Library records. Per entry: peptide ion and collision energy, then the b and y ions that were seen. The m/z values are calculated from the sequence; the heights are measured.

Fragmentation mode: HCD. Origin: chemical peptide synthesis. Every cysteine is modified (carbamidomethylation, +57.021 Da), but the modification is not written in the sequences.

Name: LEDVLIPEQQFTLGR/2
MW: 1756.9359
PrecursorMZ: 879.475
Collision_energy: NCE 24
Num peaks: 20
175.119 2 y1
232.140 2 y2
243.134 4 b2
345.224 1 y3
358.161 8 b3
425.233 1 y7++
446.272 2 y4
457.229 13 b4
538.280 4 y9++
570.313 26 b5
593.341 1 y5
594.822 2 y10++
683.397 18 b6
721.399 1 y6
849.458 1 y7
978.500 1 y8
1075.553 100 y9
1188.637 13 y10
1301.721 9 y11
1515.817 1 y13

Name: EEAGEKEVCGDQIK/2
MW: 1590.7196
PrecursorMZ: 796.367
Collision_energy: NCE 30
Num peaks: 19
147.113 50 y1
259.092 11 b2
260.197 34 y2
388.255 35 y3
516.194 13 b5
631.806 13 y11++
667.324 100 y12++
720.334 45 y6
723.314 10 b13++
731.846 13 y13++
773.331 11 b7
819.403 40 y7
872.400 13 b8
948.445 69 y8
1032.430 10 b9
1076.541 46 y9
1204.479 33 b11
1332.537 15 b12
1445.621 14 b13

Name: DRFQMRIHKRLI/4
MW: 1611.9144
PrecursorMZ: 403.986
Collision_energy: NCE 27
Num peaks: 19
132.102 32 y1
265.195 18 y4++
272.135 41 b2
333.724 9 y5++
362.187 20 b8+++
401.287 52 y3
404.885 36 b9+++
417.706 96 b6++
419.204 16 b3
447.936 14 y10+++
456.919 32 b10+++
468.317 11 y7++
474.248 42 b7++
494.614 12 b11+++
529.382 100 y4
533.837 58 y8++
542.777 50 b8++
597.866 17 y9++
671.400 8 y10++

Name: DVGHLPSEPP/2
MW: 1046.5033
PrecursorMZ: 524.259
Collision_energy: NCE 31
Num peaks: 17
116.071 8 y1
213.123 100 y2
215.103 1 b2
272.124 1 b3
310.164 1 b6++
342.166 1 y3
353.680 1 b7++
409.183 22 b4
418.201 1 b8++
466.727 1 b9++
522.267 41 b5
526.251 1 y5
619.320 2 b6
706.352 2 b7
833.415 1 y8
835.394 21 b8
932.447 1 b9

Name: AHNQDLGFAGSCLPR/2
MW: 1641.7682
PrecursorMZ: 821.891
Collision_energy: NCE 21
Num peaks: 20
209.103 100 b2
272.172 23 y2
323.146 25 b3
385.256 17 y3
451.205 22 b4
566.232 40 b5
679.316 28 b6
689.340 23 y6
717.843 19 y13++
736.337 20 b7
760.377 23 y7
786.373 19 y14++
883.406 29 b8
954.443 20 b9
964.467 60 y9
1077.551 40 y10
1192.578 23 y11
1320.636 16 y12
1371.611 28 b13
1434.679 77 y13

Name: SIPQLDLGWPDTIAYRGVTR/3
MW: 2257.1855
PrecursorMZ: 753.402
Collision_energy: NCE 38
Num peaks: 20
175.119 25 y1
201.123 15 b2
276.167 2 y2
426.235 1 b4
432.257 13 y4
468.275 2 y8++
518.799 100 y9++
539.319 7 b5
576.312 1 y10++
624.838 77 y11++
717.878 23 y12++
746.389 69 y13++
802.931 99 y14++
822.458 2 y7
860.444 47 y15++
916.986 65 y16++
981.016 14 y17++
1029.542 14 y18++
1036.590 10 y9
1248.670 12 y11

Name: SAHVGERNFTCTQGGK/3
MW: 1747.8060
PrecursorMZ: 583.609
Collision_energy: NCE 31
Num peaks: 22
131.081 10 y3++
147.113 18 y1
159.076 10 b2
204.134 5 y2
261.156 13 y3
296.135 52 b3
389.214 2 y4
395.204 16 b4
426.210 3 b8++
490.262 5 y5
499.744 9 b9++
550.268 5 b10++
581.268 4 b6
584.780 26 y10++
649.301 4 y11++
650.293 8 y6
677.812 100 y12++
727.346 86 y13++
744.836 3 b13++
751.340 6 y7
773.347 4 b14++
795.876 23 y14++

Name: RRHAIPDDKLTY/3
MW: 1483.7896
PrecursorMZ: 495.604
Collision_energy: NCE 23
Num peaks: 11
182.081 31 y1
283.129 71 y2
317.698 7 b5++
396.213 6 y3
423.738 39 b7++
481.252 36 b8++
545.299 52 b9++
601.841 100 b10++
639.335 13 y5
652.365 25 b11++
851.415 15 y7

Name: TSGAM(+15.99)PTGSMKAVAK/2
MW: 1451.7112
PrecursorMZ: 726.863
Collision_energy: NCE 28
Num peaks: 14
147.113 10 y1
218.150 16 y2
317.146 12 b4
317.218 6 y3
388.255 6 y4
464.181 22 b5
495.276 8 y10++
568.794 16 y11++
632.823 25 y13++
676.339 14 y14++
791.444 7 y8
989.545 100 y10
1136.580 10 y11
1235.576 11 b13

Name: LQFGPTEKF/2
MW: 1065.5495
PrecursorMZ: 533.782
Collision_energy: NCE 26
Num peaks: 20
166.086 4 y1
242.150 76 b2
294.181 6 y2
311.166 1 y5++
339.676 1 y6++
389.218 9 b3
413.211 3 y7++
423.224 2 y3
446.240 2 b4
451.243 1 b8++
477.240 8 y8++
524.271 1 y4
543.293 1 b5
621.324 9 y5
644.340 1 b6
678.346 27 y6
773.383 3 b7
825.414 100 y7
901.478 1 b8
953.473 5 y8